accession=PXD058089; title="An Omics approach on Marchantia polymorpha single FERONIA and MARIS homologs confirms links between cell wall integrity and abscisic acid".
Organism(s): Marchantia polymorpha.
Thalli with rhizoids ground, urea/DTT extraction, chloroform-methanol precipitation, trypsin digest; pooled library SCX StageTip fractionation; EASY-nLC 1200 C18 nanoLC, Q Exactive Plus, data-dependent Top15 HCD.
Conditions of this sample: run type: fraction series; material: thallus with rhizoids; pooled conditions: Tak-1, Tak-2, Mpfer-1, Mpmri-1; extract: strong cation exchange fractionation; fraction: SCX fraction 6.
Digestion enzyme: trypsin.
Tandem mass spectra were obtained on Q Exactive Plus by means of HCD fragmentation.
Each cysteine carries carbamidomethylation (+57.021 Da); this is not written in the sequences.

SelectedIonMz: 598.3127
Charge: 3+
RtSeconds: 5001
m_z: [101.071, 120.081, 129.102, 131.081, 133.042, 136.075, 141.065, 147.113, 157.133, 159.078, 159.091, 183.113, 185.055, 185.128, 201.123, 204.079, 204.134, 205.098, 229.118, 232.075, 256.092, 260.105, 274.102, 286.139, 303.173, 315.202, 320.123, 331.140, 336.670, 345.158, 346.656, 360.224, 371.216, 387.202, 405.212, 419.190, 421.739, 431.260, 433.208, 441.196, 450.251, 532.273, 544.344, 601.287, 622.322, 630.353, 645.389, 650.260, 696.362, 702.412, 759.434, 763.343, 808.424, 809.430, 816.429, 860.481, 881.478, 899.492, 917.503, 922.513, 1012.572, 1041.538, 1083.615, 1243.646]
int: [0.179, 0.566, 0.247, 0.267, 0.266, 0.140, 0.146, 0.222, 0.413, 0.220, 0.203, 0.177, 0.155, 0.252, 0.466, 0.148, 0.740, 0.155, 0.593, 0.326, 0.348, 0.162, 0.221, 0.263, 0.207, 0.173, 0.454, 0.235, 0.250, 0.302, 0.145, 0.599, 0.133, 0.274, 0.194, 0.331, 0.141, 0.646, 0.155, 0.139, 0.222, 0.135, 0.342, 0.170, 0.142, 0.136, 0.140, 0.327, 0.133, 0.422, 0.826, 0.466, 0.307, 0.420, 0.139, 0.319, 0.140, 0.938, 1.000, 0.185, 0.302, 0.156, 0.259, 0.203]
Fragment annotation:
147.113,y1 +K
204.134,y2 +G
360.224,y4 +GV
431.260,y5 +A
544.344,y6 +L
645.389,y7 +T
702.412,y8 +G
759.434,y9 +G
860.481,y10 +T
917.503,y11 +G
229.118,b2 +ID
286.139,b3 +G
433.208,b4 +F
532.273,b5 +V
763.343,b7 +CA
129.102,y1-H2O
371.216,y9-H2O 2+
421.739,y10-H2O 2+
899.492,y11-H2O
450.251,y11-H2O 2+
1012.572,y12-H2O
1083.615,y13-H2O
1243.646,y14-H2O
622.322,y14-H2O 2+
201.123,a2
405.212,a4
131.081,internal GT-CO
141.065,internal GT-H2O
157.133,internal AI-CO
159.078,internal GT
185.128,internal AI
204.079,internal CA-CO
205.098,internal GF
232.075,internal CA
260.105,internal VC
320.123,internal DGF
331.140,internal VCA
345.158,internal CAI
419.190,internal DGFV
120.081,imm. F
133.042,imm. C(cam)
Call: IDGFVCAIGTGGTLAGVGK (confidence 0.99)
Modifications: only the fixed ones
Formula: C78H129N21O25S
Monoisotopic mass: 1791.9189 Da
Precursor mass error: -1.5 ppm
Intensity explained: 75%
Order taken from the database: I1-D2, C6-A7, G16-V17